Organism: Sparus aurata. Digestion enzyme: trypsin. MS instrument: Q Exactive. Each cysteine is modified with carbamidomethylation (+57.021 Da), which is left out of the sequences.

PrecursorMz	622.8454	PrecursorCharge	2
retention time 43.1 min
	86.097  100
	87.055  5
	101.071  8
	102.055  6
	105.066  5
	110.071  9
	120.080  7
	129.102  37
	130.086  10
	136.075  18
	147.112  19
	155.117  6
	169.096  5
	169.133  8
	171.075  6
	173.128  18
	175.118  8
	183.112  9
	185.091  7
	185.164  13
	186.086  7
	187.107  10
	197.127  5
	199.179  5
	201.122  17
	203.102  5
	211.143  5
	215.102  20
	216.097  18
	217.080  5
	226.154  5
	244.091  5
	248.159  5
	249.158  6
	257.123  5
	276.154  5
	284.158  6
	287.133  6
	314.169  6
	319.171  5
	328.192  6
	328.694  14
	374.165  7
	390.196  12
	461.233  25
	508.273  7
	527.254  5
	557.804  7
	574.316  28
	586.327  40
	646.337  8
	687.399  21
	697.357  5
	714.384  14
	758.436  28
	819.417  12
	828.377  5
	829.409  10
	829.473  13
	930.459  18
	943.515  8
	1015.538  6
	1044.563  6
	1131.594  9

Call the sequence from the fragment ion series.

Precursor m/z = 622.8454, charge = 2+, neutral mass = 1243.676 Da.

y fragments, read from the C-terminus, starting with one water and one proton (19.018):
y1 147.112: +128.094 = K
y2 276.154: +129.042 = E
y3 390.196: +114.042 = N
y4 461.233: +71.037 = A
y5 574.316: +113.083 = L/I
y6 687.399: +113.083 = L/I
y7 758.436: +71.037 = A
y8 829.473: +71.037 = A
y9 943.515: +114.042 = N
y10 1044.563: +101.048 = T
y11 1131.594: +87.031 = S
Difference between MH+ and the last y ion: 113.09 = L/I

ISTNAAIIANEK, calculated mass 1243.677 Da, is the peptide that was matched. The mass differences alone cannot distinguish L from I.

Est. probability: 0.99
Labelled peaks:
86.10 → immonium L/I
129.10 → y1-H2O
758.44 → y7
574.32 → y5
461.23 → y4
687.40 → y6
147.11 → y1
173.13 → a2
216.10 → internal TN
201.12 → b2
829.47 → y8
390.20 → y3
130.09 → y1-NH3
1131.59 → y11
183.11 → b2-H2O
943.52 → y9
374.17 → internal STNA
186.09 → internal NA
102.06 → immonium E
1044.56 → y10
287.13 → internal TNA
284.16 → b3-H2O
87.06 → immonium N
244.09 → internal NE
276.15 → y2
257.12 → internal NAA